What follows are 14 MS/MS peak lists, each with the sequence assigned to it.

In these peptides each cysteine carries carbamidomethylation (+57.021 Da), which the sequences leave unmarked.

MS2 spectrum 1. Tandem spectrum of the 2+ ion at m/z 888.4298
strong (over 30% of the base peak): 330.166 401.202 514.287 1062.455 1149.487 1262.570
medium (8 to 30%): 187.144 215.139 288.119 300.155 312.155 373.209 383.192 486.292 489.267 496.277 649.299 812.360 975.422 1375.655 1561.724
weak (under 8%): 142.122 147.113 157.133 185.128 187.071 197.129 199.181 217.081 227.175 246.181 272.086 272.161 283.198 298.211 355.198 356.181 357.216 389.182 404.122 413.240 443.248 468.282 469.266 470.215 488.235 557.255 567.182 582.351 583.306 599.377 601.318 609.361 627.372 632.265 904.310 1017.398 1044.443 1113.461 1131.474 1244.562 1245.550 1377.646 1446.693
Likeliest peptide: LTDAILSSYYCNEVK
P(correct): 0.99
Calculated monoisotopic mass: 1774.8448 Da
Bond coverage: 12 of 14
Annotation: 147.113 -> y1, 157.133 -> AI-CO internal, 185.128 -> AI internal, 187.071 -> DA internal, 187.144 -> a2, 197.129 -> b2-H2O, 199.181 -> IL-CO internal, 215.139 -> b2, 217.081 -> TD internal, 227.175 -> IL internal, 246.181 -> y2, 288.119 -> TDA internal, 298.211 -> AIL internal, 300.155 -> DAI internal, 312.155 -> b3-H2O, 330.166 -> b3, 357.216 -> y3-H2O, 373.209 -> a4, 383.192 -> b4-H2O, 401.202 -> b4, 404.122 -> CNE internal, 413.240 -> DAIL internal, 486.292 -> a5, 489.267 -> y4, 496.277 -> b5-H2O, 514.287 -> b5, 599.377 -> a6, 609.361 -> b6-H2O, 627.372 -> b6, 632.265 -> y5-NH3, 649.299 -> y5, 812.360 -> y6, 975.422 -> y7, 1044.443 -> y8-H2O, 1062.455 -> y8, 1131.474 -> y9-H2O, 1149.487 -> y9, 1244.562 -> y10-H2O, 1245.550 -> y10-NH3, 1262.570 -> y10, 1375.655 -> y11, 1446.693 -> y12, 1561.724 -> y13

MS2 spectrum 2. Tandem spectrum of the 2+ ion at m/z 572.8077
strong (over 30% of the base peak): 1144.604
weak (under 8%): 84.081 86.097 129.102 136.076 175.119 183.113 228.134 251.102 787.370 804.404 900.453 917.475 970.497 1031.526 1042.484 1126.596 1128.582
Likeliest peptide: LNISAAERDR
P(correct): 0.90
Calculated monoisotopic mass: 1143.5996 Da
Bond coverage: 4 of 9
Annotation: 86.097 -> L/I immonium, 175.119 -> y1, 228.134 -> b2, 787.370 -> y7-NH3, 804.404 -> y7, 900.453 -> y8-NH3, 917.475 -> y8, 970.497 -> b9, 1031.526 -> y9, 1144.604 -> p

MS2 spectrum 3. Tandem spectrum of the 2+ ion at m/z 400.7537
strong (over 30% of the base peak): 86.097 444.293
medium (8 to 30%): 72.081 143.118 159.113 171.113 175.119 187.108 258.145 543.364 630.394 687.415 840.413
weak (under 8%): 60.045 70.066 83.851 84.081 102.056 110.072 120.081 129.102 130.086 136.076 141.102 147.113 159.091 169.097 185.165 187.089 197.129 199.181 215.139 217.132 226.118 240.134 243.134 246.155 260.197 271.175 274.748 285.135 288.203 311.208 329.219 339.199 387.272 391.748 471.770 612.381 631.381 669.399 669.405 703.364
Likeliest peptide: LGSVGVLR
P(correct): 0.99
Calculated monoisotopic mass: 799.4916 Da
Bond coverage: 7 of 7
Annotation: 60.045 -> S immonium, 72.081 -> V immonium, 86.097 -> L/I immonium, 143.118 -> a2, 159.113 -> SV-CO internal, 169.097 -> SV-H2O internal, 171.113 -> b2, 175.119 -> y1, 187.108 -> SV internal, 240.134 -> b3-H2O, 258.145 -> b3, 271.175 -> y2-NH3, 288.203 -> y2, 339.199 -> b4-H2O, 387.272 -> y3, 391.748 -> p-H2O++, 444.293 -> y4, 543.364 -> y5, 612.381 -> y6-H2O, 630.394 -> y6, 669.405 -> y7-H2O, 687.415 -> y7

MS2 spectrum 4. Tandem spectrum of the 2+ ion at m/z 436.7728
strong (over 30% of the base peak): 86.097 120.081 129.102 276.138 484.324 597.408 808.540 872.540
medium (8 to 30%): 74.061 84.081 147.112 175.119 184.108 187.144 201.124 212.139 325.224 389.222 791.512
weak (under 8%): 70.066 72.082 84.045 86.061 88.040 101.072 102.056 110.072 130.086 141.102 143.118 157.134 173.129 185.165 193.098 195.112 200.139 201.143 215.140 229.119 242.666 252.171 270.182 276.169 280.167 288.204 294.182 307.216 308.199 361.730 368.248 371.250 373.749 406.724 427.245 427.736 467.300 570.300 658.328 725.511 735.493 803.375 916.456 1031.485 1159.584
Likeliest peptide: M[+15.9949]KLPVIR
P(correct): 0.99
Calculated monoisotopic mass: 871.5313 Da
Bond coverage: 5 of 6
Annotation: 70.066 -> P immonium, 72.082 -> V immonium, 84.081 -> K-NH3 immonium, 86.097 -> L/I immonium, 175.119 -> y1, 212.139 -> b2-CH4SO, 242.666 -> y4++, 276.138 -> b2, 288.204 -> y2, 325.224 -> b3-CH4SO, 389.222 -> b3, 467.300 -> y4-NH3, 484.324 -> y4, 597.408 -> y5, 725.511 -> y6, 872.540 -> p

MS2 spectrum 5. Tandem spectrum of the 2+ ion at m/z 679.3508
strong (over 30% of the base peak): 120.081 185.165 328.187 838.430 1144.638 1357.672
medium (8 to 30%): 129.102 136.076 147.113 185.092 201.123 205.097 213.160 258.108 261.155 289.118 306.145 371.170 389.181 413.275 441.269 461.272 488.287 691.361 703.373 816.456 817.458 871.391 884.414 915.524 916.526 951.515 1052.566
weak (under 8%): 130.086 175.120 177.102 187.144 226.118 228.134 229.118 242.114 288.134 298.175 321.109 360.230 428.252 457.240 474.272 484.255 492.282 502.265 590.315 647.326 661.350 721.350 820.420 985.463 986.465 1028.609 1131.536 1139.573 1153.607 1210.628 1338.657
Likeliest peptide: FGTTIFTETVNK
P(correct): 0.99
Calculated monoisotopic mass: 1356.6925 Da
Bond coverage: 10 of 11
Annotation: 120.081 -> F immonium, 129.102 -> y1-H2O, 130.086 -> y1-NH3, 147.113 -> y1, 177.102 -> a2, 205.097 -> b2, 261.155 -> y2, 288.134 -> b3-H2O, 306.145 -> b3, 389.181 -> b4-H2O, 461.272 -> y4, 502.265 -> b5-H2O, 590.315 -> y5, 691.361 -> y6, 820.420 -> y7-H2O, 838.430 -> y7, 951.515 -> y8, 1052.566 -> y9, 1153.607 -> y10, 1210.628 -> y11

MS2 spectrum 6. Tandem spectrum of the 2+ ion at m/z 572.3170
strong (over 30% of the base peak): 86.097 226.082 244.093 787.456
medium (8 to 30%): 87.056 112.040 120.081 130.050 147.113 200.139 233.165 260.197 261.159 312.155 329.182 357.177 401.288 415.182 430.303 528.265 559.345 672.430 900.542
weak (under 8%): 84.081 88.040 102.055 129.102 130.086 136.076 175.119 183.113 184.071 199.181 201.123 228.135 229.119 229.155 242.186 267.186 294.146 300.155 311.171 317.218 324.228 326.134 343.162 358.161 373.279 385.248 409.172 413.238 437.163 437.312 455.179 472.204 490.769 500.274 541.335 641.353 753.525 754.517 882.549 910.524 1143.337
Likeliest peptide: [+42.0106]-SNIDIEGILK
P(correct): 0.99
Calculated monoisotopic mass: 1142.6183 Da
Bond coverage: 9 of 9
Annotation: 84.081 -> K-NH3 immonium, 86.097 -> L/I immonium, 87.056 -> N immonium, 88.040 -> D immonium, 102.055 -> a1, 129.102 -> y1-H2O, 130.050 -> b1, 130.086 -> y1-NH3, 147.113 -> y1, 200.139 -> NI-CO internal, 201.123 -> ID-CO internal, 226.082 -> b2-H2O, 228.135 -> NI internal, 229.119 -> ID internal, 242.186 -> y2-H2O, 244.093 -> b2, 260.197 -> y2, 300.155 -> IEG internal, 329.182 -> a3, 343.162 -> NID internal, 357.177 -> b3, 358.161 -> DIE internal, 373.279 -> y3, 413.238 -> IEGI internal, 415.182 -> DIEG internal, 430.303 -> y4, 455.179 -> b4-NH3, 472.204 -> b4, 541.335 -> y5-H2O, 559.345 -> y5, 672.430 -> y6, 787.456 -> y7, 900.542 -> y8

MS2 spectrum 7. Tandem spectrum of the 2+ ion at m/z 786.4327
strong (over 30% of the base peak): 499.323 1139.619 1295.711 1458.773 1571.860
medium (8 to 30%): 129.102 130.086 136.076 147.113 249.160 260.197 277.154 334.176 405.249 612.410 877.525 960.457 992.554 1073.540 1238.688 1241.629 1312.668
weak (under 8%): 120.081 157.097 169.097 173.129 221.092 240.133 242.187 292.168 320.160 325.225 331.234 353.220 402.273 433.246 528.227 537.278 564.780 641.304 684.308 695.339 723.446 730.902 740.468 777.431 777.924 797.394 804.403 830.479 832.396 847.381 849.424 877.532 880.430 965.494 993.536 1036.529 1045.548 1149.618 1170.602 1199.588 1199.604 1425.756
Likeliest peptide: IYGVFDHQLPAALK
P(correct): 0.99
Calculated monoisotopic mass: 1570.8508 Da
Bond coverage: 13 of 13
Annotation: 120.081 -> F immonium, 129.102 -> y1-H2O, 130.086 -> y1-NH3, 136.076 -> Y immonium, 147.113 -> y1, 157.097 -> GV internal, 169.097 -> PA internal, 221.092 -> YG internal, 240.133 -> PAA internal, 242.187 -> y2-H2O, 249.160 -> a2, 260.197 -> y2, 277.154 -> b2, 320.160 -> YGV internal, 331.234 -> y3, 334.176 -> b3, 353.220 -> LPAA internal, 402.273 -> y4, 405.249 -> a4, 433.246 -> b4, 499.323 -> y5, 537.278 -> b9++, 612.410 -> y6, 695.339 -> b6, 723.446 -> y7-NH3, 740.468 -> y7, 777.431 -> p-H2O++, 777.924 -> p-NH3++, 804.403 -> a7, 832.396 -> b7, 877.525 -> y8, 960.457 -> b8, 992.554 -> y9, 1045.548 -> a9, 1073.540 -> b9, 1139.619 -> y10, 1170.602 -> b10, 1238.688 -> y11, 1241.629 -> b11, 1295.711 -> y12, 1312.668 -> b12, 1425.756 -> b13, 1458.773 -> y13, 1571.860 -> p

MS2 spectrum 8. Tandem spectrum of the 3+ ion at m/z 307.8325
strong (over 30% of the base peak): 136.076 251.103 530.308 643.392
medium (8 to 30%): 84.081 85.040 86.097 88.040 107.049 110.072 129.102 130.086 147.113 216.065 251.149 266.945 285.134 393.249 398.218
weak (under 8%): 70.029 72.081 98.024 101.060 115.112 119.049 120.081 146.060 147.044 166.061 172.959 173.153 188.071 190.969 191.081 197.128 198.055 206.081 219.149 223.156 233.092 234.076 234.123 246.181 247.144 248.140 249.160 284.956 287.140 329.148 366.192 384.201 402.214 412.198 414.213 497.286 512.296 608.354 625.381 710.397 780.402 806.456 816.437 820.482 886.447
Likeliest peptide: DYLHFVK
P(correct): 0.99
Calculated monoisotopic mass: 920.4756 Da
Bond coverage: 6 of 6
Annotation: 72.081 -> V immonium, 84.081 -> K-NH3 immonium, 86.097 -> L/I immonium, 88.040 -> a1, 110.072 -> H immonium, 120.081 -> F immonium, 129.102 -> y1-H2O, 130.086 -> y1-NH3, 136.076 -> Y immonium, 147.113 -> y1, 197.128 -> y3++, 219.149 -> FV-CO internal, 223.156 -> LH-CO internal, 246.181 -> y2, 247.144 -> FV internal, 251.103 -> a2, 251.149 -> LH internal, 285.134 -> HF internal, 384.201 -> HFV internal, 393.249 -> y3, 398.218 -> LHF internal, 414.213 -> YLH internal, 497.286 -> LHFV internal, 512.296 -> y4-H2O, 530.308 -> y4, 643.392 -> y5, 806.456 -> y6

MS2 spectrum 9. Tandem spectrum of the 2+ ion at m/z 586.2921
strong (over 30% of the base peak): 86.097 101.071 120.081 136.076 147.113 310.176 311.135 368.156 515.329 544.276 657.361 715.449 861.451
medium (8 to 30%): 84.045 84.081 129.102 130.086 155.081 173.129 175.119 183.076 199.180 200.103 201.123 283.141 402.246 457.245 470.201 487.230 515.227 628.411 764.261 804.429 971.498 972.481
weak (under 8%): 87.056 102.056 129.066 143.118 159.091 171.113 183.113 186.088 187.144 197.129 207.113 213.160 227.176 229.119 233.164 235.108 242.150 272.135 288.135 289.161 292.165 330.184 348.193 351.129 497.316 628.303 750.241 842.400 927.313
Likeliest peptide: [-17.0265]-QAQGFLSFYK
P(correct): 0.99
Calculated monoisotopic mass: 1170.5710 Da
Bond coverage: 8 of 9
Annotation: 84.045 -> a1, 84.081 -> K-NH3 immonium, 86.097 -> L/I immonium, 101.071 -> Q immonium, 120.081 -> F immonium, 129.102 -> y1-H2O, 130.086 -> y1-NH3, 136.076 -> Y immonium, 147.113 -> y1, 155.081 -> a2, 173.129 -> LS-CO internal, 183.076 -> b2, 183.113 -> LS-H2O internal, 186.088 -> QG internal, 200.103 -> AQ internal, 201.123 -> LS internal, 207.113 -> SF-CO internal, 235.108 -> SF internal, 283.141 -> a3, 292.165 -> y2-H2O, 310.176 -> y2, 311.135 -> b3, 330.184 -> FLS-H2O internal, 348.193 -> FLS internal, 351.129 -> b4-NH3, 368.156 -> b4, 457.245 -> y3, 487.230 -> a5, 515.227 -> b5, 544.276 -> y4, 628.303 -> b6, 657.361 -> y5, 804.429 -> y6, 861.451 -> y7, 971.498 -> y8-H2O, 972.481 -> y8-NH3

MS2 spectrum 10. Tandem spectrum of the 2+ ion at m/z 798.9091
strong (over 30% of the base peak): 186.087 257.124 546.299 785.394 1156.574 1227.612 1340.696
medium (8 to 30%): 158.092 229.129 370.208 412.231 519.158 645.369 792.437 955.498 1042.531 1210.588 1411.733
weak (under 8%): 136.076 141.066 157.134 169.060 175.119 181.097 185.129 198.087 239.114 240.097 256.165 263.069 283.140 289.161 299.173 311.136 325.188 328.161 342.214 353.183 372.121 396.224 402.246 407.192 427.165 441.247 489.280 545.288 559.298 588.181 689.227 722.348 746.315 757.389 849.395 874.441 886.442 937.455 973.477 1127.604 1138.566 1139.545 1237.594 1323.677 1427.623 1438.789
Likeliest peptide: NAAIANSYFVGSINR
P(correct): 0.99
Calculated monoisotopic mass: 1595.8056 Da
Bond coverage: 13 of 14
Annotation: 136.076 -> Y immonium, 157.134 -> AI-CO internal, 158.092 -> a2, 169.060 -> b2-NH3, 175.119 -> y1, 185.129 -> AI internal, 186.087 -> b2, 229.129 -> a3, 239.114 -> b3-H2O, 240.097 -> b3-NH3, 256.165 -> AAI internal, 257.124 -> b3, 289.161 -> y2, 299.173 -> IAN internal, 342.214 -> a4, 353.183 -> b4-NH3, 370.208 -> b4, 402.246 -> y3, 441.247 -> b5, 489.280 -> y4, 546.299 -> y5, 645.369 -> y6, 792.437 -> y7, 955.498 -> y8, 1042.531 -> y9, 1138.566 -> y10-H2O, 1139.545 -> y10-NH3, 1156.574 -> y10, 1210.588 -> y11-NH3, 1227.612 -> y11, 1323.677 -> y12-NH3, 1340.696 -> y12, 1411.733 -> y13

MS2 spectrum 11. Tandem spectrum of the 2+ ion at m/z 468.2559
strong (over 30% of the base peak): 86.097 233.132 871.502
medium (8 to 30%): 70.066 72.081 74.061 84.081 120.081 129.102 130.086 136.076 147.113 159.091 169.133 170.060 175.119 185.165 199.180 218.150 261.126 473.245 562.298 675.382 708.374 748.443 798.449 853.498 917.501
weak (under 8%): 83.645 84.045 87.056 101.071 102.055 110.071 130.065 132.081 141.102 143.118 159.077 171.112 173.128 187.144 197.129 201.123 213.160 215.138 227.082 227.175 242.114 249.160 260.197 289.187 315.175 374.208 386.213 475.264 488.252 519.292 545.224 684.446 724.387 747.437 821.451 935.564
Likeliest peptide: M[+15.9949]LLSWAAK
P(correct): 0.99
Calculated monoisotopic mass: 934.4946 Da
Bond coverage: 6 of 7
Annotation: 84.081 -> K-NH3 immonium, 86.097 -> L/I immonium, 129.102 -> y1-H2O, 130.086 -> y1-NH3, 147.113 -> y1, 159.091 -> W immonium, 197.129 -> b2-CH4SO, 201.123 -> y2-NH3, 218.150 -> y2, 233.132 -> a2, 261.126 -> b2, 289.187 -> y3, 374.208 -> b3, 475.264 -> y4, 562.298 -> y5, 675.382 -> y6

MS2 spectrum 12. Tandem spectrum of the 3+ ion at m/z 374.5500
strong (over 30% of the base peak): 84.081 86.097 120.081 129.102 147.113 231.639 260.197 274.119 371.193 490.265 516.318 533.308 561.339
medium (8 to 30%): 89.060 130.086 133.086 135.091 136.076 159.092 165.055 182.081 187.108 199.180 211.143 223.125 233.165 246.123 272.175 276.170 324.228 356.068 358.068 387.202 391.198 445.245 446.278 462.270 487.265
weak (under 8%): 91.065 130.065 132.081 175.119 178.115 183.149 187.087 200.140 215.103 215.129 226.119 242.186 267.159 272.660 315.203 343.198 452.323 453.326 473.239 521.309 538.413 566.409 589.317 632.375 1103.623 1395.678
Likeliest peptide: FKDVVSWLK
P(correct): 0.99
Calculated monoisotopic mass: 1120.6281 Da
Bond coverage: 7 of 8
Annotation: 84.081 -> K-NH3 immonium, 86.097 -> L/I immonium, 120.081 -> F immonium, 129.102 -> y1-H2O, 130.086 -> y1-NH3, 147.113 -> y1, 159.092 -> W immonium, 215.129 -> y3-NH3++, 242.186 -> y2-H2O, 260.197 -> y2, 267.159 -> y4++, 276.170 -> b2, 343.198 -> KDV internal, 387.202 -> SWL internal, 391.198 -> b3, 446.278 -> y3, 462.270 -> a4, 473.239 -> b4-NH3, 490.265 -> b4, 533.308 -> y4, 632.375 -> y5

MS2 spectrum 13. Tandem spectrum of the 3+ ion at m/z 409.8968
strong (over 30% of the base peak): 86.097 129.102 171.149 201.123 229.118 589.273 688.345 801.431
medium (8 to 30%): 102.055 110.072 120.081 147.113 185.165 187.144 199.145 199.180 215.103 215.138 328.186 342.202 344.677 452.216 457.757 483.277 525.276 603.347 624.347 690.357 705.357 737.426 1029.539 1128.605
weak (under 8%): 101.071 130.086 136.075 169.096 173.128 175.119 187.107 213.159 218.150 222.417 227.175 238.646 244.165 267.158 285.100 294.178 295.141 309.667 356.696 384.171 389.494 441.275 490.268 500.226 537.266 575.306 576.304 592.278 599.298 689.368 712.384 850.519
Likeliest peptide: VVDLIVHM[+15.9949]SKA
P(correct): 0.99
Calculated monoisotopic mass: 1226.6693 Da
Bond coverage: 8 of 10
Annotation: 86.097 -> L/I immonium, 110.072 -> H immonium, 171.149 -> a2, 185.165 -> IV-CO internal, 187.107 -> VD-CO internal, 199.145 -> b2, 199.180 -> LI-CO internal, 201.123 -> y2-NH3, 213.159 -> IV internal, 215.103 -> VD internal, 218.150 -> y2, 227.175 -> LI internal, 229.118 -> DL internal, 285.100 -> HM[+15.9949] internal, 295.141 -> y5++, 328.186 -> VDL internal, 342.202 -> DLI internal, 344.677 -> y6++, 384.171 -> VHM[+15.9949] internal, 452.216 -> y4, 457.757 -> y8++, 500.226 -> HM[+15.9949]SK internal, 525.276 -> y5-CH4SO, 589.273 -> y5, 624.347 -> y6-CH4SO, 688.345 -> y6, 737.426 -> y7-CH4SO, 801.431 -> y7, 850.519 -> y8-CH4SO, 1029.539 -> y9, 1128.605 -> y10

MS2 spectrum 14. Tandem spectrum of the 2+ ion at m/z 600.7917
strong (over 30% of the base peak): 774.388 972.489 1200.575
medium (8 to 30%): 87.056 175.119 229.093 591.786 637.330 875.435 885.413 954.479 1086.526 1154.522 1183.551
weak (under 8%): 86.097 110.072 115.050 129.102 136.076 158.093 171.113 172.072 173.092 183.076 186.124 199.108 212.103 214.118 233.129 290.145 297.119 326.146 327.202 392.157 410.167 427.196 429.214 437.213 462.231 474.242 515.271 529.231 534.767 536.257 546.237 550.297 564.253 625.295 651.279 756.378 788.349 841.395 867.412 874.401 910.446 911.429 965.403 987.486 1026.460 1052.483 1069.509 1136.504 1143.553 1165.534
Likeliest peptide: GGNPTHSIFDR
P(correct): 0.99
Calculated monoisotopic mass: 1199.5683 Da
Bond coverage: 10 of 10
Annotation: 86.097 -> L/I immonium, 87.056 -> a2, 110.072 -> H immonium, 115.050 -> b2, 158.093 -> y1-NH3, 171.113 -> PT-CO internal, 172.072 -> GN internal, 175.119 -> y1, 199.108 -> PT internal, 212.103 -> NP internal, 229.093 -> b3, 290.145 -> y2, 326.146 -> b4, 410.167 -> b5-NH3, 427.196 -> b5, 429.214 -> y7-H2O++, 437.213 -> y3, 534.767 -> y9-H2O++, 536.257 -> a6, 546.237 -> b6-H2O, 550.297 -> y4, 564.253 -> b6, 591.786 -> p-H2O++, 637.330 -> y5, 651.279 -> b7, 756.378 -> y6-H2O, 774.388 -> y6, 875.435 -> y7, 911.429 -> b9, 954.479 -> y8-H2O, 972.489 -> y8, 1026.460 -> b10, 1069.509 -> y9-NH3, 1086.526 -> y9, 1143.553 -> y10, 1200.575 -> p

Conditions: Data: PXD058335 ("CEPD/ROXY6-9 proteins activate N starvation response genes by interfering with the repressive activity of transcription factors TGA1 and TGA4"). The biological material was derived from Arabidopsis thaliana. Digestion protease: trypsin. Spectra from Q Exactive HF. The software merged each recognised isotope cluster into one peak at charge 1.